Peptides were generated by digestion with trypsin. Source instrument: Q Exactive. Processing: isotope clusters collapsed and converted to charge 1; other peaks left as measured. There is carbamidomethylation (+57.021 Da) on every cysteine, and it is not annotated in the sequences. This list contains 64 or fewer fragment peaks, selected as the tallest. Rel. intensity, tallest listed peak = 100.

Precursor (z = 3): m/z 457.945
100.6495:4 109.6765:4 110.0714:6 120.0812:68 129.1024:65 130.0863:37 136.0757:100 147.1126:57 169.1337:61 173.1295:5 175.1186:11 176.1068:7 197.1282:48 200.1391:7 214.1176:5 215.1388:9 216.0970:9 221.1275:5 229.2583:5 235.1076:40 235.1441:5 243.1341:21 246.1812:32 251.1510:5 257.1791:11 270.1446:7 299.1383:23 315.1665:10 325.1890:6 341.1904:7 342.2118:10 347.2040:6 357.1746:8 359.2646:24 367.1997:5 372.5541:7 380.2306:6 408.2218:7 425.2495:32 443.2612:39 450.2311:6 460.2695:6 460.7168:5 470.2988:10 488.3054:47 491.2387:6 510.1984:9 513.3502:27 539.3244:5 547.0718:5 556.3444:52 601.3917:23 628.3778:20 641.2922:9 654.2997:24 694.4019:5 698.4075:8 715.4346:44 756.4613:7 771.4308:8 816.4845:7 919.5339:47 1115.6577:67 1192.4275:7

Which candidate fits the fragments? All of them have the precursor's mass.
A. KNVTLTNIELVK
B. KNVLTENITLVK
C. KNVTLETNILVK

A, that is, KNVTLTNIELVK. The number of matched b and y ions is 11 for A, 6 for B and 7 for C.

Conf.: almost certain
Peak annotations: 129.1024: y1-H2O; 130.0863: y1-NH3; 147.1126: y1; 246.1812: y2; 315.1665: int. NVT; 325.1890: b3-NH3; 342.2118: b3; 357.1746: int. NIE; 359.2646: y3; 425.2495: b4-H2O; 443.2612: b4; 470.2988: y4-H2O; 488.3054: y4; 556.3444: b5; 601.3917: y5; 698.4075: y6-NH3; 715.4346: y6; 771.4308: b7; 816.4845: y7